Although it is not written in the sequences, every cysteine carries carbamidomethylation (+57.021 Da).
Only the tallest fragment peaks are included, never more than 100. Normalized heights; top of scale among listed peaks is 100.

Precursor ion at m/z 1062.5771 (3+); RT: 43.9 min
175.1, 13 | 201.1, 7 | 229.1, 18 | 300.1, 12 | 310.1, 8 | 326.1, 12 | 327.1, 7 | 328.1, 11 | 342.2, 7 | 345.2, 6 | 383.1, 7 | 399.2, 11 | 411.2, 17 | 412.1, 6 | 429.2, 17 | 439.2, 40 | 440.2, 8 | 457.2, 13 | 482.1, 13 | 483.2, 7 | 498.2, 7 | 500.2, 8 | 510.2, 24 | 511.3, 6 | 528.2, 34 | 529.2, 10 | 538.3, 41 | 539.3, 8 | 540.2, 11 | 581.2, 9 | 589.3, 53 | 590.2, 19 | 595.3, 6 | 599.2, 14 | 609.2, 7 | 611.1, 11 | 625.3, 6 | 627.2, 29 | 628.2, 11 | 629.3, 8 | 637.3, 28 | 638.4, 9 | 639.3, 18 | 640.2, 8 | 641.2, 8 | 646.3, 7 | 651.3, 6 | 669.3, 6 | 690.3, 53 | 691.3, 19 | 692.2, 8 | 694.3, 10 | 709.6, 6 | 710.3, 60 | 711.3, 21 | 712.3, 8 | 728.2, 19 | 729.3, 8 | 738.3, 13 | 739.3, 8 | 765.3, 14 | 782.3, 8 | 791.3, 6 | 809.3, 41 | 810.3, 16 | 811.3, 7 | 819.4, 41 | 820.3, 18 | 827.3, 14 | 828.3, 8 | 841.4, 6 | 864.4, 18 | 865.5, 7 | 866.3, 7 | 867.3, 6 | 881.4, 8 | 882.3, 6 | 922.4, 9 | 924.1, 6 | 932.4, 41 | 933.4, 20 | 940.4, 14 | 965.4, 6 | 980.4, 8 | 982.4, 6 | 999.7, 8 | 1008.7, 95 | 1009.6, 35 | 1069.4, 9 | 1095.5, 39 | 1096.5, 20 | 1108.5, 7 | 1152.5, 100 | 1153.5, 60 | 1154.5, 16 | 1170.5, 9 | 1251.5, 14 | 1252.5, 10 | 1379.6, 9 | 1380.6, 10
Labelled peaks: 175.1 = y1+; 345.2 = y3+; 589.3 = y5+; 690.3 = y6+; 819.4 = y7+; 932.4 = y8+; 1095.5 = y9+; 1152.5 = y10+; 1251.5 = y11+; 1379.6 = y13+; 1008.7 = y19++; 229.1 = b2+; 328.1 = b3+; 457.2 = b4+; 528.2 = b5+; 627.2 = b6+; 728.2 = b7+; 827.3 = b8+; 940.4 = b9+; 1069.4 = b10+; 1170.5 = b11+; 310.1 = b3-H2O+; 439.2 = b4-H2O+; 510.2 = b5-H2O+; 609.2 = b6-H2O+; 710.3 = b7-H2O+; 809.3 = b8-H2O+; 922.4 = b9-H2O+; 300.1 = a3+; 429.2 = a4+; 500.2 = a5+; 440.2 = b4-H2O+ M+1; 511.3 = b5-H2O+ M+1; 529.2 = b5+ M+1; 590.2 = y5+ M+1; 628.2 = b6+ M+1; 691.3 = y6+ M+1; 711.3 = b7-H2O+ M+1; 729.3 = b7+ M+1; 810.3 = b8-H2O+ M+1; 820.3 = y7+ M+1; 828.3 = b8+ M+1; 933.4 = y8+ M+1; 1096.5 = y9+ M+1; 1153.5 = y10+ M+1; 1252.5 = y11+ M+1
Best match: EVVEAVTVLETPPMIVVGAVGYIETPFGLR
Confidence: 99%
Formula: C147H237N33O43S | Theoretical neutral mass: 3184.7094 Da | Share of listed intensity explained: 67% | Observed mass: 3184.709 Da

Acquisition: Organisms in this study: Drosophila melanogaster and Homo sapiens. The study identifies INTS13 germline variants in families with an oral-facial-digital ciliopathy and tests how they affect Integrator complex assembly. These runs are affinity pull-downs from nuclear extracts of S2 cells expressing tagged wild-type INTS13, the two patient-derived INTS13 variants, or INTS15, compared with control pull-downs, to identify co-purifying Integrator subunits. Sample details: strain: S2. The protease used was trypsin. Instrument: Orbitrap Fusion. Low-resolution MS/MS; allow 0.5 m/z on fragment masses.